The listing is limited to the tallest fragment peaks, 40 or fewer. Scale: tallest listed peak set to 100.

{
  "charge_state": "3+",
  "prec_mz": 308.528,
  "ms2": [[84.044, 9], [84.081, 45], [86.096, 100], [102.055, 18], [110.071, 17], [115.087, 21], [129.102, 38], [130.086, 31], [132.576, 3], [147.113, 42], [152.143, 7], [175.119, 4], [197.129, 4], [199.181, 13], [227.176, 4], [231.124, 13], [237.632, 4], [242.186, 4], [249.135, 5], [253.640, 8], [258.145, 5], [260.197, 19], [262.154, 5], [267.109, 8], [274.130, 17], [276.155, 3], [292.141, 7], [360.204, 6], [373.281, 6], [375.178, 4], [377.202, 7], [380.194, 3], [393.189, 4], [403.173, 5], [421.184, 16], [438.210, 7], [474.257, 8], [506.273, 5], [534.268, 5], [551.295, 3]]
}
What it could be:
1. T[+79.9663]KKILIK 99%
Observed mass: 922.562 Da
Fragment assignments: 86.096 [Imm-L/I]; 84.081 [Imm-K-NH3]; 147.113 [y1]; 129.102 [y1-H2O]; 130.086 [y1-NH3]; 260.197 [y2]; 421.184 [b3-NH3]; 199.181 [IL-CO internal]; 438.210 [b3]; 373.281 [y3]; 534.268 [b4-NH3]; 227.176 [IL internal]; 242.186 [y2-H2O]; 551.295 [b4]

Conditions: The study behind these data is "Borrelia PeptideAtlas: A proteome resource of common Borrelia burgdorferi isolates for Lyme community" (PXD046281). Sample origin: Borreliella burgdorferi. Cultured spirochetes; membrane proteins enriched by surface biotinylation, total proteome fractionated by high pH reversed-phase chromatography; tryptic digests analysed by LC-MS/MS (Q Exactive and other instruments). Recorded for this sample: run type: fraction series; strain: B31-5A4; extract: total proteome, high pH reversed-phase fractionation; fraction: fraction 3.